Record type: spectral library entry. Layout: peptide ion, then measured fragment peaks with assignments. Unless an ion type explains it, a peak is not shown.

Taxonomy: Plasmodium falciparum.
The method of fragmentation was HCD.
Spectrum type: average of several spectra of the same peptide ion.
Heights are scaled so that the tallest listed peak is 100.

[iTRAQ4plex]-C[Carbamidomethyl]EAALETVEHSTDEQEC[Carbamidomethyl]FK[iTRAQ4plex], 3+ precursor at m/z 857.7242
110.072 (100) (imm. H); 145.109 (26) (whole tag); 225.099 (15) (int. HS); 267.110 (18) (int. EH); 277.147 (13) (a1);
291.217 (76) (y1); 305.142 (22) (b1); 434.185 (22) (b2); 438.286 (34) (y2); 505.223 (43) (b3);
576.260 (96) (b4); 598.317 (41) (y3); 642.808 (15) (b10++); 689.345 (54) (b5); 703.814 (11) (y10-H2O++);
712.818 (17) (y10++); 727.360 (23) (y4); 818.388 (56) (b6); 838.393 (11) (y5-NH3); 855.422 (14) (y5);
901.425 (38) (b7-H2O); 919.436 (26) (b7); 984.463 (24) (y6); 1000.495 (14) (b8-H2O); 1099.491 (17) (y7);
1147.548 (22) (b9); 1200.539 (23) (y8); 1287.571 (35) (y9)
Reliability: very high

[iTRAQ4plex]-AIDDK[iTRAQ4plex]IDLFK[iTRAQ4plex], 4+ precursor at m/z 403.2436
145.108 (30) (whole tag); 188.151 (9) (a1); 201.124 (9) (int. ID-CO); 216.147 (22) (b1); 219.646 (5) (y2++);
229.119 (6) (int. ID); 291.216 (100) (y1); 301.236 (3) (a2); 329.232 (9) (b2); 388.233 (4) (int. DK[iTRAQ4plex]);
407.241 (3) (b5-H2O++); 416.246 (78) (b5++); 438.284 (63) (y2); 444.259 (24) (b3); 472.788 (11) (b6++);
501.317 (9) (int. DK[iTRAQ4plex]I); 503.260 (4) (int. DDK[iTRAQ4plex]); 530.302 (66) (b7++); 551.369 (10) (y3); 559.286 (27) (b4);
586.844 (12) (b8++); 616.345 (11) (int. IDDK[iTRAQ4plex]); 666.397 (6) (y4)
Reliability: very high

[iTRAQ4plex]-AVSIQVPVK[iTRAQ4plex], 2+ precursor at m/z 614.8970
145.109 (46) (whole tag); 188.151 (11) (a1); 216.147 (22) (b1); 287.220 (5) (a2); 291.216 (68) (y1);
315.216 (14) (b2); 329.182 (3) (int. SIQ); 374.253 (3) (a3); 384.237 (23) (b3-H2O); 390.285 (10) (y2);
402.248 (20) (b3); 469.327 (3) (y3-H2O); 487.338 (100) (y3); 497.322 (17) (b4-H2O); 515.333 (7) (b4);
586.407 (16) (y4); 606.388 (3) (parent-NH3++); 643.392 (28) (b5); 697.440 (7) (y5-NH3); 714.469 (6) (y5);
742.461 (9) (b6); 827.550 (4) (y6); 914.582 (6) (y7)
Reliability: very high

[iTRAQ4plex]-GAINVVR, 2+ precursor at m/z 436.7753
145.108 (9) (whole tag); 158.092 (19) (y1-NH3); 174.134 (11) (a1); 175.119 (92) (y1); 202.130 (12) (b1);
214.119 (9) (int. NV); 228.135 (9) (int. IN); 245.173 (11) (a2); 257.161 (17) (y2-NH3); 273.168 (25) (b2);
274.188 (7) (y2); 299.172 (6) (int. AIN); 327.203 (5) (int. INV); 358.258 (12) (a3); 373.256 (6) (y3);
386.252 (26) (b3); 428.264 (15) (parent-NH3++); 470.272 (10) (y4-NH3); 472.302 (5) (a4); 487.299 (31) (y4);
500.296 (100) (b4); 571.369 (12) (a5); 599.364 (51) (b5); 600.380 (47) (y5); 671.421 (33) (y6);
698.433 (7) (b6)
Reliability: very high